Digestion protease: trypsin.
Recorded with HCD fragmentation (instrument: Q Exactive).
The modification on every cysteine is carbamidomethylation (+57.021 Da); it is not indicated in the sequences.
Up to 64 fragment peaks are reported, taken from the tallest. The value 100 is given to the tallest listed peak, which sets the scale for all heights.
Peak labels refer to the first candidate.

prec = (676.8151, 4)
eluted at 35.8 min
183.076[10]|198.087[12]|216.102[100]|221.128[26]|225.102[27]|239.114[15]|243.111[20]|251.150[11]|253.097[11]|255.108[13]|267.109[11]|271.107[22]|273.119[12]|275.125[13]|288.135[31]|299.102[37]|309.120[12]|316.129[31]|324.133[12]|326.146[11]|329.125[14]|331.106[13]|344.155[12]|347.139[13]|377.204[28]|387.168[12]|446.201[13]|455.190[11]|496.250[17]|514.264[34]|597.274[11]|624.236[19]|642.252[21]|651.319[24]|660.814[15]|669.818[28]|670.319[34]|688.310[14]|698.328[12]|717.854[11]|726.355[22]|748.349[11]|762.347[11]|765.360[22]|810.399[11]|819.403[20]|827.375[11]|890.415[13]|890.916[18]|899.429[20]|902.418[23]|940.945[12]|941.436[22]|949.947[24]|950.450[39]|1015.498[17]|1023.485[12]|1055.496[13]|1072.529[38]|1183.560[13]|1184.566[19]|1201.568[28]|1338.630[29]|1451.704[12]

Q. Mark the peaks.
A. y16 2+ 13C (950.450), y9 (1072.529), y11 2+ 13C (670.319), y4 (514.264), b2 (316.129), a2 (288.135), y11 (1338.630), y11 2+ (669.818), y3 (377.204), y10 (1201.568), y16 2+ (949.947), y5 (651.319), y7 (902.418), y6 (765.360), y12 2+ (726.355), y16-NH3 2+ (941.436), b6-NH3 (642.252), y15 2+ (899.429), y14 2+ (819.403), y10-NH3 (1184.566), y15-NH3 2+ (890.916), y8 (1015.498), y4-H2O (496.250), internal HT (239.114), y11-H2O 2+ (660.814), internal CSV-H2O (329.125), internal GNT-H2O (255.108), internal HH (275.125), y9-NH3 (1055.496), internal CSV (347.139), y15-H2O 2+ (890.415), y10-H2O (1183.560), y16-H2O 2+ (940.945), internal GNT (273.119), internal AGNT (344.155), b3 (387.168), y12 (1451.704), y17 2+ (1023.485), y12-NH3 2+ (717.854), internal LH (251.150), y6-NH3 (748.349), internal HE (267.109), y14-H2O 2+ (810.399)

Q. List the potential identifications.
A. WEAGNTFTCSVLHEGLHNHHTEK
Match probability: 99%